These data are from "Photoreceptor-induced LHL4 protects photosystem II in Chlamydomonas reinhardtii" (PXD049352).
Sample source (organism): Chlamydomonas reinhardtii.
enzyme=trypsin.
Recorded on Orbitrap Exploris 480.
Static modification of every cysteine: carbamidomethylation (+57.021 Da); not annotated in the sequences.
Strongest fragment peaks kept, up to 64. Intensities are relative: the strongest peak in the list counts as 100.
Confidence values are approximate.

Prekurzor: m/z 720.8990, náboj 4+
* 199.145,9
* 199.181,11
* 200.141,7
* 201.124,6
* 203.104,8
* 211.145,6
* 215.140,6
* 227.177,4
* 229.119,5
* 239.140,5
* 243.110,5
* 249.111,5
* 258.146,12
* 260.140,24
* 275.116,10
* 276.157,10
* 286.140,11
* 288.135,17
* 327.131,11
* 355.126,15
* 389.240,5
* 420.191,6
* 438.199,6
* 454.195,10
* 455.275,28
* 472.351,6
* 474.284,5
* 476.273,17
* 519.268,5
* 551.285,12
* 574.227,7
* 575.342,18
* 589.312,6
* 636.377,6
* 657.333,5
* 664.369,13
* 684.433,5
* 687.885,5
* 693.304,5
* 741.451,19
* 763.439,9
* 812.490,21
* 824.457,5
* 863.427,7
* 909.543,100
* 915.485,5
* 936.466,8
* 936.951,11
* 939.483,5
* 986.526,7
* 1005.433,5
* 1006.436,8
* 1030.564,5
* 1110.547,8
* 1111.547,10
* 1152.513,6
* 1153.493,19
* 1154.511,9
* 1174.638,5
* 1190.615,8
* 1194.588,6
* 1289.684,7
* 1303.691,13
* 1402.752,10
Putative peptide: GGFEVSIEKANGEVVVDKIPAGPDLIVK (0.60)
Measured neutral mass: 2879.567 Da
Fragment assignments: internal ANG 243.110, internal GEV 286.140, internal PAGPD 438.199, y(9)++ 455.275, y(4) 472.351, internal PAGPDL 551.285, y(6) 684.433, y(7) 741.451, y(8) 812.490, y(9) 909.543, b(19)++ 986.526